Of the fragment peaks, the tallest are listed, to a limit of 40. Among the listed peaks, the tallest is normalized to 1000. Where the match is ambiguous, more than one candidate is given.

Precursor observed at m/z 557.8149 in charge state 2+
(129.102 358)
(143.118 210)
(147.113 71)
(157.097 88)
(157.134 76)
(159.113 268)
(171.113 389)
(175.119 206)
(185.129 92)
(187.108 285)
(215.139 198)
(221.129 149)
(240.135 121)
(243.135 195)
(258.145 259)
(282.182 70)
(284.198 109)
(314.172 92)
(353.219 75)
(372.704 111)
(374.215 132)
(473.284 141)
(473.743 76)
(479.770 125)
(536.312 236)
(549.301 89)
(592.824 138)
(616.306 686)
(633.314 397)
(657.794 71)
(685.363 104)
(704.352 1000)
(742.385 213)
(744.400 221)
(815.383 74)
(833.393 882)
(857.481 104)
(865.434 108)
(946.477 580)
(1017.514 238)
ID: [Carbamyl]-ITIKPQTDR
How sure: 85%
Molecular formula: C47H83N15O16; Explained intensity: 27%
Ions assigned: 129.102 = a1; 157.097 = b1; 175.119 = y1; 240.135 = b2-18; 258.145 = b2; 353.219 = b3-18; 372.704 = y6^2; 479.770 = y8^2; 549.301 = parent-17^2; 616.306 = y5; 744.400 = y6; 857.481 = y7

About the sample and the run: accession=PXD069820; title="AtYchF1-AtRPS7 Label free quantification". Organism of origin: Arabidopsis thaliana. Sample details: material: whole seedlings; time: 11 days old. The peptides result from digestion with trypsin. Instrument: Orbitrap Fusion Lumos (fragmentation by HCD).